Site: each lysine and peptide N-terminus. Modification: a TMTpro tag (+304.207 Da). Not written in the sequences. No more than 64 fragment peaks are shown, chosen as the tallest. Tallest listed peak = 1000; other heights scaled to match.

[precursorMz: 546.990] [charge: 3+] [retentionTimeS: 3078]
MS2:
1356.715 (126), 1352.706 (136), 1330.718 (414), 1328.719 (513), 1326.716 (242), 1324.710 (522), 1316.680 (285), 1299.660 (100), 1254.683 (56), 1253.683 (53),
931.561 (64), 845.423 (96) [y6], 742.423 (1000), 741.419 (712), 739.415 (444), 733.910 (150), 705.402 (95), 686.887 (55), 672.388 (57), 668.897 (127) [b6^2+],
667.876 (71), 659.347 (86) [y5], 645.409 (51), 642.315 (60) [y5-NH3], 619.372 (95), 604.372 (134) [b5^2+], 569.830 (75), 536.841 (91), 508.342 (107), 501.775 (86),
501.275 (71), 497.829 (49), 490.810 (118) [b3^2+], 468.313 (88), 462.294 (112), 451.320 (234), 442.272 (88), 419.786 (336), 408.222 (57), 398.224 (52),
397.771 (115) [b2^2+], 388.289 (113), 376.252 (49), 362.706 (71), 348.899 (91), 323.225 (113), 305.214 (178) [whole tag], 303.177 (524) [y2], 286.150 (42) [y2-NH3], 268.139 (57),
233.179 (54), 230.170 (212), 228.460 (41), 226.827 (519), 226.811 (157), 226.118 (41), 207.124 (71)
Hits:
  GKWNLEQR	0.90
PTMs: only the fixed ones
Explained intensity: 15%
Bonds covered: 4 of 7
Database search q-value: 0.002
Observed mass: 1637.948 Da

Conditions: Cleavage enzyme: trypsin. Note that the instrument was Orbitrap Fusion Lumos.